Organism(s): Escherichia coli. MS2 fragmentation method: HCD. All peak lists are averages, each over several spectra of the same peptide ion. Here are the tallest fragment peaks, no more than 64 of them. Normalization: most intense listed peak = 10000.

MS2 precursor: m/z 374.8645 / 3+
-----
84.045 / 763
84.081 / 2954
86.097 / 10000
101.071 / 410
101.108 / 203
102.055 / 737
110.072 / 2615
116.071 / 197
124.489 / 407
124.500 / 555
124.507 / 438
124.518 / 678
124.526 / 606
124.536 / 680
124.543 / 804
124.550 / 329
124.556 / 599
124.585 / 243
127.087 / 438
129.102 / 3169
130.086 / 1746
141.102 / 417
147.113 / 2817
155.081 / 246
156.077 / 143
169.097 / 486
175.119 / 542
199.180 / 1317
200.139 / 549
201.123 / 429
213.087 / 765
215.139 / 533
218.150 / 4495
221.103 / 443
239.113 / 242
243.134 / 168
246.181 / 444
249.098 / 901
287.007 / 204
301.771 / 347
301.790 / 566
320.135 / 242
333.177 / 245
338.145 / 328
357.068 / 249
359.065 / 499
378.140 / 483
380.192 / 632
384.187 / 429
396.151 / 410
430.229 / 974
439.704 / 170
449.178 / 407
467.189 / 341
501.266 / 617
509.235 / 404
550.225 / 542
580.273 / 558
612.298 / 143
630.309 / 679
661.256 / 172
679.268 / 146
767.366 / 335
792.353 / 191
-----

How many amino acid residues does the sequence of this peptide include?
The peptide is 10 residues long.

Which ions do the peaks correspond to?
| m/z | ion |
|---|---|
| 147.113 | y(1) |
| 218.150 | y(2) |
| 333.177 | y(3) |
| 430.229 | y(4) |
| 501.266 | y(5) |
| 630.309 | y(6) |
| 767.366 | y(7) |
| 384.187 | y(7)(2+) |
| 129.102 | y(1)-H2O |
| 130.086 | y(1)-NH3 |
| 200.139 | y(2)-H2O |
| 201.123 | y(2)-NH3 |
| 612.298 | y(6)-H2O |
| 439.704 | y(8)-H2O(2+) |
| 199.180 | a(2) |
| 141.102 | int. AP-CO |
| 169.097 | int. AP |
| 213.087 | int. PD |
| 215.139 | int. LE-CO |
| 243.134 | int. LE |
| 320.135 | int. HEA-H2O |
| 338.145 | int. HEA |
| 378.140 | int. EHE-H2O |
| 380.192 | int. LEH |
| 396.151 | int. EHE |
| 467.189 | int. EHEA |
| 509.235 | int. LEHE |
| 84.045 | immonium E-H2O |
| 84.081 | immonium K-NH3 |
| 86.097 | immonium L/I |
| 101.108 | immonium K |
| 102.055 | immonium E |
| 110.072 | immonium H |

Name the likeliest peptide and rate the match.
LLEHEAPDAK, probability 0.99

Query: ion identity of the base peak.
m/z 86.097 is identified as immonium L/I, representing the immonium ion of leucine or isoleucine.

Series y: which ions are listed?
y1, y2, y3, y4, y5, y6 and y7.